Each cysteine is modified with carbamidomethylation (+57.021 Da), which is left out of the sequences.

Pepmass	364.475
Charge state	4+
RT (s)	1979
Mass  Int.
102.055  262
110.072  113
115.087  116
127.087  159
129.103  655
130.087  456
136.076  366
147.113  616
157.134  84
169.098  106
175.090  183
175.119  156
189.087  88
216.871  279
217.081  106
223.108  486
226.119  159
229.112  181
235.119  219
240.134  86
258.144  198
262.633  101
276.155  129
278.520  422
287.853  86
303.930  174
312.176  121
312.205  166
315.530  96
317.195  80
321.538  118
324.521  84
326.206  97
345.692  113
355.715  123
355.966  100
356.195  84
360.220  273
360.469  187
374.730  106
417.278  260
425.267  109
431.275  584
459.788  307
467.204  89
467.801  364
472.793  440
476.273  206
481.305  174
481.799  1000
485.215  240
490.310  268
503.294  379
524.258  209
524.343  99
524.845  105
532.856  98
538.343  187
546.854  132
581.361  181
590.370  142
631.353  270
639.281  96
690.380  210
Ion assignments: y1 +K 147.113; y2 +E 276.155; y4 +LS 476.273; b8 2+ 490.310; b9 2+ +L 546.854; b10 2+ +S 590.370; y1-H2O 129.103; y1-NH3 130.087; y2-H2O 258.144; b5-NH3 2+ 326.206; b6-NH3 2+ 374.730; b7-NH3 2+ 431.275; b8-H2O 2+ 481.305; b8-NH3 2+ 481.799; b9-NH3 2+ 538.343; b10-H2O 2+ 581.361; precursor-NH3 4+ 360.220; immonium E 102.055; precursor-NH3 4+ iso1 360.469
Suggested sequence: KRLNRPLTLSEK
ID confidence: good, 90%
Calculated monoisotopic mass: 1453.8729 Da
Backbone bonds with an ion: 4 of 11
Source protein: Aconitate hydratase, mitochondrial (Aco2, Q99KI0)
Order not shown by the fragments: K1-T8

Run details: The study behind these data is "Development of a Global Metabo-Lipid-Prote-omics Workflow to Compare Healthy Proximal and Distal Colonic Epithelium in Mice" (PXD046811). The origin of the sample is Mus musculus. Experimental condition: genotype: wild type; health: healthy. Digestion of the proteins employed trypsin. Measured on Q Exactive HF-X (HCD).